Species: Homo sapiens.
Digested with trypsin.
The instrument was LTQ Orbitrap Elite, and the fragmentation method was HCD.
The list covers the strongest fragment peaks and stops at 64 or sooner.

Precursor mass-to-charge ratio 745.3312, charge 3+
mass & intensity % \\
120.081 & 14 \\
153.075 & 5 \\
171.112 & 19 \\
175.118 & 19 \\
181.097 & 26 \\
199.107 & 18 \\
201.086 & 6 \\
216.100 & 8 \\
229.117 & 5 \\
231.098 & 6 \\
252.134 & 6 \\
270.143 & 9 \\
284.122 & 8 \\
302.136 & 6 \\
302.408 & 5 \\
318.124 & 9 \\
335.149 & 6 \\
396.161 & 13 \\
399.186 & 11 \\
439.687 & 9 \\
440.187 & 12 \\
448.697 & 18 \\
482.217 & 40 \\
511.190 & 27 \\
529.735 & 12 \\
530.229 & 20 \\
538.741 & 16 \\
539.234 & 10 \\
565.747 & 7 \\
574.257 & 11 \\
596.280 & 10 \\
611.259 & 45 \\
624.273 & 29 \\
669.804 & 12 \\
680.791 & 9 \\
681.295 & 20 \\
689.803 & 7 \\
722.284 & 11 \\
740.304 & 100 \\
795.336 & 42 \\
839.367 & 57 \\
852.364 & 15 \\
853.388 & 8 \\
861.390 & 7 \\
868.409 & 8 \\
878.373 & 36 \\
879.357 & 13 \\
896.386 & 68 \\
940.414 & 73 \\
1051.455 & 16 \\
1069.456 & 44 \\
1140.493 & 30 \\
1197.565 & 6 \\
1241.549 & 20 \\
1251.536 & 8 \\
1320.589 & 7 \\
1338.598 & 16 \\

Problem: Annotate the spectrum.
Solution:
175.118: y1+ +R
335.149: y2+ +C[Carbamidomethyl]
482.217: y3+ +F
611.259: y4+ +E
740.304: y5+ +E
839.367: y6+ +V
940.414: y7+ +T
1069.456: y8+ +E
1140.493: y9+ +A
1241.549: y10+ +T
1338.598: y11+ +P
669.804: y11++
396.161: b4+
511.190: b5+ +D
624.273: b6+ +I
681.295: b7+ +G
795.336: b8+ +N
896.386: b9+ +T
448.697: b9++
318.124: y2-NH3+
722.284: y5-H2O+
1051.455: y8-H2O+
1320.589: y11-H2O+
853.388: y15-H2O++
878.373: b9-H2O+
879.357: b9-NH3+
439.687: b9-H2O++
440.187: b9-NH3++
538.741: b11-H2O++
539.234: b11-NH3++
574.257: b12-H2O++
689.803: b14-NH3++
596.280: a6+
171.112: internal IG
181.097: internal TP-H2O
199.107: internal TP
201.086: internal AE
216.100: internal NT
229.117: internal DI
231.098: internal ET
252.134: internal PTA-H2O
270.143: internal PTA
284.122: internal TAE-H2O
302.136: internal TAE
399.186: internal PTAE
120.081: imm F

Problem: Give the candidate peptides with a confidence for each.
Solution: SGNHDIGNTPTAETVEEFC[Carbamidomethyl]R (confidence 0.99)

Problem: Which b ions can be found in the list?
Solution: b4, b5, b6, b7, b8 and b9.

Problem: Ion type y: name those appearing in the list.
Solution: y1, y2, y3, y4, y5, y6, y7, y8, y9, y10 and y11.

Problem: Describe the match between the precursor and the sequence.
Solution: We calculate m/z 745.3308, so the error is +0.5 ppm.